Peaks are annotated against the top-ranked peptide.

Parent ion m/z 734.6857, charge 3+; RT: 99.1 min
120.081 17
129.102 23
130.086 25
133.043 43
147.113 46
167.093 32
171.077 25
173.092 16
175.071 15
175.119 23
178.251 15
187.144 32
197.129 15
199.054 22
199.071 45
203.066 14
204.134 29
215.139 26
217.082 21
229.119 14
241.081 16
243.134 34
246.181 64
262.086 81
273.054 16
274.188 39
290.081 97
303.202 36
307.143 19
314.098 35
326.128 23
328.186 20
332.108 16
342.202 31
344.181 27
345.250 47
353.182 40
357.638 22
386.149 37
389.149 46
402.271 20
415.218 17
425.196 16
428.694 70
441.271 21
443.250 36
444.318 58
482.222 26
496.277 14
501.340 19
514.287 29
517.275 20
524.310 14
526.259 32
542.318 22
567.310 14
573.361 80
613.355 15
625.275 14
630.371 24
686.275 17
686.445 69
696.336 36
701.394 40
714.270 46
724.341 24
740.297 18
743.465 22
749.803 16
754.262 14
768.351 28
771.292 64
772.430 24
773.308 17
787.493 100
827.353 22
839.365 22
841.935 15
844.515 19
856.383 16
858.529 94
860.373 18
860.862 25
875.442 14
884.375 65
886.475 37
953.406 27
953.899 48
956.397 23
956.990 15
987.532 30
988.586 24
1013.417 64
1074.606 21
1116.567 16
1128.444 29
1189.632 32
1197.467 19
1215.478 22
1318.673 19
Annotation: 129.102 y1-H2O, 130.086 y1-NH3, 133.043 a1, 147.113 y1, 173.092 internal AT, 175.071 internal DS-CO, 187.144 internal TL-CO, 197.129 internal TL-H2O, 199.071 internal SE-H2O, 203.066 internal DS, 215.139 internal TL, 217.082 internal SE, 229.119 internal EV, 243.134 internal IE, 246.181 y2, 262.086 a2, 290.081 b2, 314.098 internal EDS-H2O, 326.128 internal MH[+57.0215], 328.186 internal EVV, 332.108 internal EDS, 342.202 internal LEV, 344.181 internal TLE, 345.250 y3, 357.638 b5²⁺, 386.149 b6²⁺, 389.149 b3, 415.218 internal EATL, 425.196 internal VMH[+57.0215], 441.271 internal LEVV, 443.250 internal TLEV, 444.318 y4, 482.222 internal VMH[+57.0215]G, 573.361 y5, 686.275 a5, 686.445 y6, 714.270 b5, 749.803 b13-H2O²⁺, 771.292 b6, 787.493 y7, 841.935 y15²⁺, 856.383 a7, 858.529 y8, 884.375 b7, 956.990 y17²⁺, 1013.417 b8, 1074.606 y10, 1128.444 b9, 1189.632 y11, 1197.467 b10-H2O, 1215.478 b10, 1318.673 y12
Possible identities:
* C[+57.0215]EVMH[+57.0215]GIEDSEATLEVVVK, 0.90
Mods: carbamidomethylation on C1 and carbamidomethylation on H5
Formula: C92H152N24O34S2
Theoretical neutral mass: 2201.0344 Da
Precursor mass error: +0.4 ppm
Matched intensity: 62%
Bonds covered: 17 of 18
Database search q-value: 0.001
Taxon: Homo sapiens
Neutral mass: 2201.035 Da

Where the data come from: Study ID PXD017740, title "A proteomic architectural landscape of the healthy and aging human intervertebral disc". Sample from Homo sapiens. Experimental condition: material: intervertebral disc; extract: 4M guanidine hydrochloride extract, tryptic peptides; fraction: high pH reversed-phase fraction 2. Digestion was done with trypsin. MS instrument: Orbitrap Fusion Lumos | fragmentation: HCD.